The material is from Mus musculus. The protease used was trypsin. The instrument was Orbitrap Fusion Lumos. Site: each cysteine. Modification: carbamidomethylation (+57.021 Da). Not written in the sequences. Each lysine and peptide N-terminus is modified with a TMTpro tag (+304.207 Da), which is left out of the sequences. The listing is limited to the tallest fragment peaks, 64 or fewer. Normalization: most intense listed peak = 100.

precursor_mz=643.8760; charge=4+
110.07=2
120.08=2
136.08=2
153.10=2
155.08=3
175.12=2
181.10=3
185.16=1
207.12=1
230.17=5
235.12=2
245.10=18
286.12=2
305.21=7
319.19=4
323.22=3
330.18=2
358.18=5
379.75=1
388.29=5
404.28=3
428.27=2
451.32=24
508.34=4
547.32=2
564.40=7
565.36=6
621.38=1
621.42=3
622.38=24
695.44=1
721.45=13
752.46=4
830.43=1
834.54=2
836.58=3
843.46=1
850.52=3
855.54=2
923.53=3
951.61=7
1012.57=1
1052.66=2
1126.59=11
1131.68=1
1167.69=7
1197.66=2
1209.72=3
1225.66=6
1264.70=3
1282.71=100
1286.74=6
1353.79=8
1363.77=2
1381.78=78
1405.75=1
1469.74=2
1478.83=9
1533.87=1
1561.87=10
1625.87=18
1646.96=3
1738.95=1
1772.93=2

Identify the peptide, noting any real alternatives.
{"VKDTDDVPM[Oxidation]ILVGNK": "99%"}

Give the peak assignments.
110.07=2 none
120.08=2 none
136.08=2 none
153.10=2 none
155.08=3 none
175.12=2 none
181.10=3 none
185.16=1 none
207.12=1 none
230.17=5 none
235.12=2 none
245.10=18 int. PM[Oxidation]
286.12=2 none
305.21=7 cleaved tag
319.19=4 none
323.22=3 none
330.18=2 none
358.18=5 int. PM[Oxidation]I
379.75=1 none
388.29=5 none
404.28=3 b1
428.27=2 none
451.32=24 y1
508.34=4 none
547.32=2 none
564.40=7 none
565.36=6 y2
621.38=1 none
621.42=3 none
622.38=24 y3
695.44=1 none
721.45=13 y4
752.46=4 none
830.43=1 none
834.54=2 y5
836.58=3 b2
843.46=1 none
850.52=3 none
855.54=2 none
923.53=3 none
951.61=7 b3
1012.57=1 none
1052.66=2 b4
1126.59=11 none
1131.68=1 none
1167.69=7 b5
1197.66=2 none
1209.72=3 none
1225.66=6 none
1264.70=3 b6-H2O
1282.71=100 b6
1286.74=6 precursor²⁺
1353.79=8 a7
1363.77=2 b7-H2O
1381.78=78 b7
1405.75=1 none
1469.74=2 none
1478.83=9 b8
1533.87=1 none
1561.87=10 b9-CH4SO
1625.87=18 b9
1646.96=3 none
1738.95=1 b10
1772.93=2 none

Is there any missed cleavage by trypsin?
1 left uncut: after K2.

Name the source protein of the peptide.
Ras-related protein Rap-1b (Rap1b, Q99JI6), residues 103 to 117.